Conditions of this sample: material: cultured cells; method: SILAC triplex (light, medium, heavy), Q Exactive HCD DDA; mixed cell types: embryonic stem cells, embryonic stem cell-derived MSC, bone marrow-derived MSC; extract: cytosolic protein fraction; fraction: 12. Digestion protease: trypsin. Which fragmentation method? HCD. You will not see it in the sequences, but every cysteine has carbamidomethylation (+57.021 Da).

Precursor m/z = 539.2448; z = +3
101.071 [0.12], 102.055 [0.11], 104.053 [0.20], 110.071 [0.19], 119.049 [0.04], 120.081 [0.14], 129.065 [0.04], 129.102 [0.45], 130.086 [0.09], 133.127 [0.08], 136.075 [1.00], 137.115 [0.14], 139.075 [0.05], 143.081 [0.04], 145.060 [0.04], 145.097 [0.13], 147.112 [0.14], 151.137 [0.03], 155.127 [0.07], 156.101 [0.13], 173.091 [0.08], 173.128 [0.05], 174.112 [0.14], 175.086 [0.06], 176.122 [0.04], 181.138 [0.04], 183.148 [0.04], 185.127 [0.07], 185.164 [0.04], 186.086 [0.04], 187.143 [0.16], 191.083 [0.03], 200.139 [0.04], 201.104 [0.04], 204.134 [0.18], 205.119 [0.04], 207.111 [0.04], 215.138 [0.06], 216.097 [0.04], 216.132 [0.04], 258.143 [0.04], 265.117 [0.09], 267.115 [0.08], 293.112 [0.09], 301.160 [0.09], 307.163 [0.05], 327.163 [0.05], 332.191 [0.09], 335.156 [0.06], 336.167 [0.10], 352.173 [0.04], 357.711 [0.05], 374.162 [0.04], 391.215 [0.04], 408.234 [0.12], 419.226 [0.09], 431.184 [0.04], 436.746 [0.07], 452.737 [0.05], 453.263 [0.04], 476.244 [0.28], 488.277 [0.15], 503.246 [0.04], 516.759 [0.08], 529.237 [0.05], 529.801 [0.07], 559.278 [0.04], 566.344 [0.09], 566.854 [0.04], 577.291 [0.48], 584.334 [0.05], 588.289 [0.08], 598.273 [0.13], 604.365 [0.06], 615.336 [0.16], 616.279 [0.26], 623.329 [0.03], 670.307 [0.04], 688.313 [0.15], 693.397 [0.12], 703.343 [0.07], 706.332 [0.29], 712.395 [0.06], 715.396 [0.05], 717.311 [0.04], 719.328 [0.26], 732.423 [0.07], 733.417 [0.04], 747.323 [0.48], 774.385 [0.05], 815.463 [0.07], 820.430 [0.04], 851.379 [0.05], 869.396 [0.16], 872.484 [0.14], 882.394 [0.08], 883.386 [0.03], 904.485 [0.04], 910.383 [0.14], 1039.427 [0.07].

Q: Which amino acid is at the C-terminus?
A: Lysine (K)

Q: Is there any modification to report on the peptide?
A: None to report.

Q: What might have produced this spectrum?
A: GSRPMSMYETGSGQK
Confidence: firm, 99%
Alternatives: none found

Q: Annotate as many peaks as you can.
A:
  101.071 Q immonium
  102.055 E immonium
  104.053 M immonium
  129.102 y1-18
  130.086 y1-17
  136.075 Y immonium
  145.060 b2
  147.112 y1
  186.086 internal GQ
  258.143 y2-17
  265.117 internal YE-28
  293.112 internal YE
  301.160 b3
  332.191 y3
  374.162 b7^2
  419.226 y4
  476.244 y5
  559.278 y6-18
  577.291 y6
  588.289 a6
  598.273 b6-18
  616.279 b6
  706.332 y7
  719.328 a7
  747.323 b7
  851.379 y8-18
  869.396 y8
  882.394 a8
  910.383 b8
  1039.427 b9